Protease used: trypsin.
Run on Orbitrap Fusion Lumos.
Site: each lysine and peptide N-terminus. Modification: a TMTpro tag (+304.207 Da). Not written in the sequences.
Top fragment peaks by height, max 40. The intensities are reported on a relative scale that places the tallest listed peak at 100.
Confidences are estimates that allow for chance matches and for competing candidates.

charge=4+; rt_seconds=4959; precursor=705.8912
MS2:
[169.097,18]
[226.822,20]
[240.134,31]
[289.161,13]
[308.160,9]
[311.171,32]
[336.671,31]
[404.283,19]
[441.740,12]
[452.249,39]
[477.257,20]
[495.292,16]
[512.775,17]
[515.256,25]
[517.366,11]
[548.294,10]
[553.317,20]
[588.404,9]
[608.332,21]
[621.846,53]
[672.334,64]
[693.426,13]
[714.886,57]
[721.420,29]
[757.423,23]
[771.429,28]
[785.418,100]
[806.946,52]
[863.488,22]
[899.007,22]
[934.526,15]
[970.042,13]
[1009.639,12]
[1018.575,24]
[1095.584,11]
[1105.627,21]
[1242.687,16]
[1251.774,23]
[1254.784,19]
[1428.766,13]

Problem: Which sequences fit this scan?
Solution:
1. M(+15.99)YGLPAAAIAIWHSAKPENR (high)

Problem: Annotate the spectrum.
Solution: int(PA) 169.097, int(PAA) 240.134, y2 289.161, int(PAAA) 311.171, b1 452.249, int(PAAAIA) 495.292, y4 515.256, y7++ 553.317, b3-CH4SO 608.332, y8++ 621.846, b3 672.334, y9++ 714.886, b4-CH4SO 721.420, a4 757.423, y10++ 771.429, b4 785.418, y11++ 806.946, y12++ 863.488, y13++ 899.007, y14++ 934.526, y15++ 970.042, y16++ 1018.575, b8 1095.584, y7 1105.627, y8 1242.687, y9 1428.766

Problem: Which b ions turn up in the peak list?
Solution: b1, b3, b4 and b8.

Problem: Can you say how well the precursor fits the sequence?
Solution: Expected m/z 705.8923; deviation -1.6 ppm.